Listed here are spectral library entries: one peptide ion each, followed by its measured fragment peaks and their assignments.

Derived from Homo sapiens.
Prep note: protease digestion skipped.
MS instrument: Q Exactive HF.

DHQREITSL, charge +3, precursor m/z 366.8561
pico m/z 83.0987, int. 3
pico m/z 83.6833, int. 23
pico m/z 86.0970, int. 100 L/I immonium
pico m/z 91.4515, int. 2
pico m/z 105.1722, int. 4
pico m/z 110.0715, int. 4 H immonium
pico m/z 118.2970, int. 3
pico m/z 126.8714, int. 2
pico m/z 128.8693, int. 3
pico m/z 130.7326, int. 4
pico m/z 130.7414, int. 5
pico m/z 130.7537, int. 15
pico m/z 130.7672, int. 10
pico m/z 130.7787, int. 5
pico m/z 132.1022, int. 24 y1
pico m/z 137.3633, int. 3
pico m/z 139.0753, int. 3
pico m/z 144.7061, int. 2
pico m/z 156.8386, int. 2
pico m/z 159.3129, int. 3
pico m/z 159.9449, int. 2
pico m/z 200.6595, int. 2
pico m/z 208.8224, int. 9
pico m/z 219.1346, int. 3 y2
pico m/z 223.7722, int. 3
pico m/z 225.0987, int. 3 a2
pico m/z 225.1113, int. 3
pico m/z 226.1438, int. 5
pico m/z 236.0670, int. 5
pico m/z 253.0932, int. 10 b2
pico m/z 348.1935, int. 3
pico m/z 349.0880, int. 4
pico m/z 349.1264, int. 6
pico m/z 349.1631, int. 3
pico m/z 496.3924, int. 3
pico m/z 523.0357, int. 7
pico m/z 666.2943, int. 7 b5
pico m/z 747.9019, int. 5
pico m/z 827.4903, int. 4
pico m/z 839.2414, int. 4
pico m/z 956.6541, int. 4
pico m/z 1108.6564, int. 5
Estimated confidence: 99%